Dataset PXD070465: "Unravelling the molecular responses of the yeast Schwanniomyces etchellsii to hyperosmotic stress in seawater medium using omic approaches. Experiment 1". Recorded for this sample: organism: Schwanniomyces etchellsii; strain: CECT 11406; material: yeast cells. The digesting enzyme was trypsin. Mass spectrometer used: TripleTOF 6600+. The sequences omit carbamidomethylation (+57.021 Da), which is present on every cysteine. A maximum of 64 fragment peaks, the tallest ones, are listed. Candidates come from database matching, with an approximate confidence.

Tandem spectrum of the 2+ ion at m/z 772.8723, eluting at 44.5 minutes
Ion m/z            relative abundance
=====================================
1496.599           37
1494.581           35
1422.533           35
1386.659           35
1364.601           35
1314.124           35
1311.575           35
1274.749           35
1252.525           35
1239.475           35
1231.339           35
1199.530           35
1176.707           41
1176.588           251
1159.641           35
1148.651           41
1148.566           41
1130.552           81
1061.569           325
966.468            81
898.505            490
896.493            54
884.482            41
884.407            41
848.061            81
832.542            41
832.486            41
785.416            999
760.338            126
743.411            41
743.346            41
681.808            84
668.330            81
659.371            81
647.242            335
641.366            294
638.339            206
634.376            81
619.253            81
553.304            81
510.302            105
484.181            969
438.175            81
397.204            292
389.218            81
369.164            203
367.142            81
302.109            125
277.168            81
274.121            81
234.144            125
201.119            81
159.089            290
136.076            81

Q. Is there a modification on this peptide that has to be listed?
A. Yes, report cyclisation to pyroglutamate on the N-terminus.

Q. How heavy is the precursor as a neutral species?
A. Computed: 1543.730 Da. Method: (m/z − 1.00728) × 2.

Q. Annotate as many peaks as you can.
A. 234.144 (y2), 397.204 (y3), 510.302 (y4), 638.339 (y5), 785.416 (y6), 898.505 (y7), 1061.569 (y8), 1176.588 (y9), 484.181 (b4), 647.242 (b5), 760.338 (b6), 1130.552 (b9-H2O), 619.253 (a5), 389.218 (int. IFQ), 136.076 (immonium Y), 159.089 (immonium W)

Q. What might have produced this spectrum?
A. [-17.0265]-QAWDYIFQLYSK
Estimated confidence: confident
Also possible: n/a